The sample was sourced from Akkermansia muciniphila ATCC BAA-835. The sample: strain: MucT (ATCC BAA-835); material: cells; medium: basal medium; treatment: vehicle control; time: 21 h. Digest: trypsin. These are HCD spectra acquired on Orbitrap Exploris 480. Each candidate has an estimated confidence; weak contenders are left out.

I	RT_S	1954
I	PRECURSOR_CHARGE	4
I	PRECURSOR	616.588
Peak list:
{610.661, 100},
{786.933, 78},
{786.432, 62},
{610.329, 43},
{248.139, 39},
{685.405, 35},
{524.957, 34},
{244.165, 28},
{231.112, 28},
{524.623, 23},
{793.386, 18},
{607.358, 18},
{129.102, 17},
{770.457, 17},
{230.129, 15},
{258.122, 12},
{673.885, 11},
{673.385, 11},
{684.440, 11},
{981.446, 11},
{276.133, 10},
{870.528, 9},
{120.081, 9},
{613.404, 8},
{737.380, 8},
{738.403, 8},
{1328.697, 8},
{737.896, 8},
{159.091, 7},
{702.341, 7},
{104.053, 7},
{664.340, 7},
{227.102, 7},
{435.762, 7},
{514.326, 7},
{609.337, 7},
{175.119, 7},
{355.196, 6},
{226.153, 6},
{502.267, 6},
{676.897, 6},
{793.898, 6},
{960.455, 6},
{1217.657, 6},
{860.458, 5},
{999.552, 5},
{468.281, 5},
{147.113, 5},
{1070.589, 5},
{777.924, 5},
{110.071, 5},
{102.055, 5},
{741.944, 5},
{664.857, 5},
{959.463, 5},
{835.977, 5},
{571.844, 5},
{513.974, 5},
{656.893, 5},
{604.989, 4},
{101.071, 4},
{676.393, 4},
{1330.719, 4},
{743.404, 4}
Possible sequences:
- HVQLGEEMGLGVADLSRLNIRR (highly likely, 90%)
PTMs: none | Calculated mass: 2462.3176 Da | Backbone bonds with an ion: 10 of 21 | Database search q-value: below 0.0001 | From protein: DUF362 domain-containing protein (Amuc_0961, B2UQQ8) | Protein positions: 257-278 | Precursor neutral mass: 2462.323 Da
Peak labels:
mz,ion
101.071,Q immonium
102.055,E immonium
104.053,M immonium
110.071,H immonium
175.119,y1
513.974,y14^3
514.326,y8^2
571.844,y9^2
607.358,y10^2
656.893,y11^2
664.340,b6
676.393,y12-H2O^2
676.897,y12-NH3^2
685.405,y12^2
741.944,y13^2
770.457,y14^2
793.386,b7
835.977,y15^2
981.446,b9